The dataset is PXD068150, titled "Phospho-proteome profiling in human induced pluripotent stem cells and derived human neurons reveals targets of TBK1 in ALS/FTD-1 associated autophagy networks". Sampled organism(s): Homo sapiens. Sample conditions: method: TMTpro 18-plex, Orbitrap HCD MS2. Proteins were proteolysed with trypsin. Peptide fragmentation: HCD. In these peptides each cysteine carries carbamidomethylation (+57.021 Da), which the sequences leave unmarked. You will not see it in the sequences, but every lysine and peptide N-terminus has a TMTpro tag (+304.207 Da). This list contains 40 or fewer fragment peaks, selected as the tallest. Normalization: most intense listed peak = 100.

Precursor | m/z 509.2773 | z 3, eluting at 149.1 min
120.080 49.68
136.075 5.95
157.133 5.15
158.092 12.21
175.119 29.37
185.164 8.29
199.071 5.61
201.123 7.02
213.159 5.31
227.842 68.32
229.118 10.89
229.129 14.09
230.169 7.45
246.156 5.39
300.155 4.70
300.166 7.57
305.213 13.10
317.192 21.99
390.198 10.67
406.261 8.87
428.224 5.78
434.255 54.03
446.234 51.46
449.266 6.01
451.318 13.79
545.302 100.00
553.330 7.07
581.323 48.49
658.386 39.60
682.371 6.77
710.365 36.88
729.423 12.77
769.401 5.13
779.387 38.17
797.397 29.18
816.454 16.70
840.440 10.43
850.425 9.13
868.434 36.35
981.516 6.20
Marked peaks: 120.080 Imm-F, 158.092 y1-NH3, 175.119 y1, 185.164 int. IV-CO, 201.123 int. VE-CO, 213.159 int. IV, 229.118 int. VE, 229.129 y2-NH3, 246.156 y2, 300.155 int. VEA, 300.166 y3-NH3, 305.213 intact tag, 317.192 y3, 406.261 a1, 428.224 y4-H2O, 434.255 b1, 446.234 y4, 545.302 y5, 553.330 a2, 581.323 b2, 658.386 y6, 682.371 a3, 710.365 b3, 729.423 y7, 769.401 a4, 779.387 b4-H2O, 797.397 b4, 816.454 y8, 840.440 a5, 850.425 b5-H2O, 868.434 b5, 981.516 b6
Proposed sequence: EFESAIVEAAR
Conf.: 0.99
Mods: only the fixed ones; Elemental formula: C61[13C]7H109N15[15N]2O22; Calculated monoisotopic mass: 1524.8109 Da; Matched intensity: 85%; Backbone bonds with an ion: 10 of 10; Protein match: Spliceosome associated factor 3, U4/U6 recycling protein (SART3, Q15020); Protein positions: 233-243; Protein's organism: Homo sapiens; Neutral mass: 1524.810 Da